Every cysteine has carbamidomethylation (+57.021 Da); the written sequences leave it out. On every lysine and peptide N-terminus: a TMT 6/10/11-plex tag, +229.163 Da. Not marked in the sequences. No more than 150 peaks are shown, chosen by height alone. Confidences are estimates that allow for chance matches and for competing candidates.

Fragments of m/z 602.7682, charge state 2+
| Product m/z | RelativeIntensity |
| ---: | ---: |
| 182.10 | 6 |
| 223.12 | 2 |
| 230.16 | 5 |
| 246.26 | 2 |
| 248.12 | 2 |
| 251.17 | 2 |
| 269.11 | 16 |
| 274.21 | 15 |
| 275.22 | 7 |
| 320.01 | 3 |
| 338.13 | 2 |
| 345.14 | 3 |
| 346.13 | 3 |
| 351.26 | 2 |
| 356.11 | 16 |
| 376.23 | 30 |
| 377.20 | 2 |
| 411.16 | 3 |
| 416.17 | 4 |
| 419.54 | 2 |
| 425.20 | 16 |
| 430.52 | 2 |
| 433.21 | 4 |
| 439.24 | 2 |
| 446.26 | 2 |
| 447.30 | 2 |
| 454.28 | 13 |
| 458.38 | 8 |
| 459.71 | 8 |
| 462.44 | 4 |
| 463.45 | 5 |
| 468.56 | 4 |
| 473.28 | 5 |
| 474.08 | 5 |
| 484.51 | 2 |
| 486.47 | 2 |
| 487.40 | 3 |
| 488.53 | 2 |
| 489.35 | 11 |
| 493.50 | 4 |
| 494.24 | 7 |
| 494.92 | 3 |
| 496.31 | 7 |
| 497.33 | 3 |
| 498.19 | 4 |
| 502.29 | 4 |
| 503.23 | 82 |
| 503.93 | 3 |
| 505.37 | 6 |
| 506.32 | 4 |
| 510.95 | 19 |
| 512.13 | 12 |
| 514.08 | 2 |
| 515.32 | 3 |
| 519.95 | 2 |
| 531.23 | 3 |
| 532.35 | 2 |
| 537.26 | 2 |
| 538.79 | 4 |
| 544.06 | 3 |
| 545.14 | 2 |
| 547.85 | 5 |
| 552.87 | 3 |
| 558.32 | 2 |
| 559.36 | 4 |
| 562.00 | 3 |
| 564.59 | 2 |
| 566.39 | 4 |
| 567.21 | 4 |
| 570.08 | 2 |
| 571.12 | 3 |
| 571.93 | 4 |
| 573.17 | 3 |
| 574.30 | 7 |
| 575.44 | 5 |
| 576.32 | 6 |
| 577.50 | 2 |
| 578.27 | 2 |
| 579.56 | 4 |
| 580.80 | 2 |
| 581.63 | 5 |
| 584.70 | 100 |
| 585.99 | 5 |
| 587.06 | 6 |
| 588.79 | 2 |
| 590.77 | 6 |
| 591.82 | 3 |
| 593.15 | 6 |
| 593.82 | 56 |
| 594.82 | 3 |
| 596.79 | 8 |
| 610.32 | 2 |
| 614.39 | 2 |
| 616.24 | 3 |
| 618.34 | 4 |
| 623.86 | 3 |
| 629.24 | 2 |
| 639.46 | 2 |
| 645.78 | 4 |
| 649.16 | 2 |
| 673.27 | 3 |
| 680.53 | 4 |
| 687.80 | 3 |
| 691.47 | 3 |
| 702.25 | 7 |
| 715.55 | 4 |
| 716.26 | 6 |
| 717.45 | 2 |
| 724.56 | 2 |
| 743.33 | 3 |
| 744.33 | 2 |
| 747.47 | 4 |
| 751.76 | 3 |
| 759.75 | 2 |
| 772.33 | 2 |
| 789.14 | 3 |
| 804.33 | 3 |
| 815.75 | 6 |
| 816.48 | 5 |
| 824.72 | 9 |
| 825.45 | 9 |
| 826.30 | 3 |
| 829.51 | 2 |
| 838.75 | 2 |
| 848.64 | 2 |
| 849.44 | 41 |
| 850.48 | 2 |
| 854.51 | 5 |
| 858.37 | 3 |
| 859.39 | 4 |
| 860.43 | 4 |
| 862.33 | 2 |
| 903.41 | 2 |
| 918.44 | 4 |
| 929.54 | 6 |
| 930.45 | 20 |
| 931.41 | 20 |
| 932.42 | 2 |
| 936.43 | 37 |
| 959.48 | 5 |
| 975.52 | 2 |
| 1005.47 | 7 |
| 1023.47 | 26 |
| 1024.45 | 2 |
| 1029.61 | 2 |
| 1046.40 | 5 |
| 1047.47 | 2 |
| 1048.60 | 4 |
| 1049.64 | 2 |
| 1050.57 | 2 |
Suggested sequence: DNQDFSSY
Certainty: 99%
Modified residues: only the fixed ones
Chemical formula: C49[13C]4H74N11[15N]O20
Intensity explained: 31%
Cleavages seen: 6 of 7
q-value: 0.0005
From protein: Isoamyl acetate-hydrolyzing esterase 1 homolog (Iah1, Q711G3)
Protein's organism: Rattus norvegicus
Precursor neutral mass: 1203.522 Da
Termini: one end was not made by the enzyme
Order not shown by the fragments: N2-Q3
Identified fragments:
* 182.10 = y(1)
* 269.11 = y(2)
* 356.11 = y(3)
* 503.23 = y(4)
* 618.34 = y(5)
* 345.14 = b(1)
* 702.25 = b(4)
* 849.44 = b(5)
* 936.43 = b(6)
* 1023.47 = b(7)
* 918.44 = b(6)-18
* 1005.47 = b(7)-18
* 559.36 = a(3)
* 593.82 = prec-18^2+
* 850.48 = b(5) M+1
* 1024.45 = b(7) M+1

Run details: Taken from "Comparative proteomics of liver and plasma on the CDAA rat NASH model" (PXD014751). The sample was sourced from Rattus norvegicus. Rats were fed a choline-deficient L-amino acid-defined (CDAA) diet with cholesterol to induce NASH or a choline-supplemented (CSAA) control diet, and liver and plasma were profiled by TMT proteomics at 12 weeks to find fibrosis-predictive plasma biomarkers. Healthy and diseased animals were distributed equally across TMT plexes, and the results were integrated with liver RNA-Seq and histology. Recorded for this sample: strain: Han Wistar (RjHan:WI); time: 12 weeks on diet; diet: CDAA and CSAA animals mixed in one TMT plex. Digestion protease: trypsin. Measured on Orbitrap Fusion Lumos (CID). Low-resolution MS/MS; allow 0.5 m/z on fragment masses.